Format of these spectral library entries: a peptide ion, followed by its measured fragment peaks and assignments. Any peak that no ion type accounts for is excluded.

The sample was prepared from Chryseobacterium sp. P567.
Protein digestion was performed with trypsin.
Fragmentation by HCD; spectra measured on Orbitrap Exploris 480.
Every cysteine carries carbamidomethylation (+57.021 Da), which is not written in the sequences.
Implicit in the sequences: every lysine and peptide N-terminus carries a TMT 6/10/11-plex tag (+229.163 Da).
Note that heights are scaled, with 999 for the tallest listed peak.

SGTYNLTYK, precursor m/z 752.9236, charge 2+
136.076	62	imm. Y
230.170	999	cleaved tag
289.207	108	a1
317.202	208	b1
374.224	122	b2
376.276	489	y1
447.276	128	a3
475.271	254	b3
539.339	373	y2
610.339	130	a4
638.334	204	b4
640.387	455	y3
743.918	325	p-H2O(2+)
744.412	334	p-NH3(2+)
837.464	155	a6
850.485	32	y5-NH3
865.460	337	b6
867.512	244	y5
938.509	50	a7
948.495	81	b7-H2O
966.508	321	b7
1030.575	169	y6
1101.582	46	a8
1111.561	68	b8-H2O
1129.572	138	b8
1131.623	56	y7
1188.645	162	y8
Confidence in the match: firm, 99%

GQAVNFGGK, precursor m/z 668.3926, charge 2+
230.170	999	cleaved tag
259.196	71	a1
287.191	258	b1
376.276	223	y1
387.255	203	a2
415.250	512	b2
433.297	190	y2
458.292	236	a3
486.287	616	b3
490.318	500	y3
557.360	196	a4
585.355	500	b4
637.387	369	y4
659.388	99	p-H2O(2+)
659.880	515	p-NH3(2+)
671.401	69	a5
699.398	496	b5
734.404	94	y5-NH3
751.429	705	y5
818.470	157	a6
846.466	235	b6
850.497	337	y6
903.486	138	b7
921.534	297	y7
932.512	27	a8
960.506	90	b8
1032.566	56	y8-NH3
1049.592	93	y8
Confidence in the match: firm, 99%